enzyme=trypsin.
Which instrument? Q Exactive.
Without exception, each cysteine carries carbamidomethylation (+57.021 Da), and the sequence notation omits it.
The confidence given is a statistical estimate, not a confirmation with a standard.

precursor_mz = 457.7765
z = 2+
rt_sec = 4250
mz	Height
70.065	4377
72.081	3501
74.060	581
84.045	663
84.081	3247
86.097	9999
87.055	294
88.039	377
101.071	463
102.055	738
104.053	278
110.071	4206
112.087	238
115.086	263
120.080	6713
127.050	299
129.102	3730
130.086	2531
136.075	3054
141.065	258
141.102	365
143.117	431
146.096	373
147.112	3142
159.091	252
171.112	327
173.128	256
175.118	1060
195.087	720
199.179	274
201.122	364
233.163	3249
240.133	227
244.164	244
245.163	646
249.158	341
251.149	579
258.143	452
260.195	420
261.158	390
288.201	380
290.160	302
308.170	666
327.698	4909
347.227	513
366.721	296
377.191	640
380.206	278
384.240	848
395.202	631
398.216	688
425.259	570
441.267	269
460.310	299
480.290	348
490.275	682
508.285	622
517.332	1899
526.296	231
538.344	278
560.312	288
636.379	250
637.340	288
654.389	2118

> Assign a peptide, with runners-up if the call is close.
1. FLHGLSLK (firm)

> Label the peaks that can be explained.
Imm-K-NH3 = 84.081, Imm-L/I = 86.097, Imm-H = 110.071, Imm-F = 120.080, y1-H2O = 129.102, y1-NH3 = 130.086, int. GL-CO = 143.117, y1 = 147.112, int. GL = 171.112, int. LS-CO = 173.128, int. HG = 195.087, int. LS = 201.122, a2 = 233.163, int. GLS-H2O = 240.133, int. LH = 251.149, int. GLS = 258.143, y2 = 260.195, b2 = 261.158, int. LHG = 308.170, y6^2 = 327.698, y3 = 347.227, b3-H2O = 380.206, y7^2 = 384.240, int. HGLS = 395.202, b3 = 398.216, y4 = 460.310, y5 = 517.332, y6-H2O = 636.379, b6-H2O = 637.340, y6 = 654.389

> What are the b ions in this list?
b2 and b3.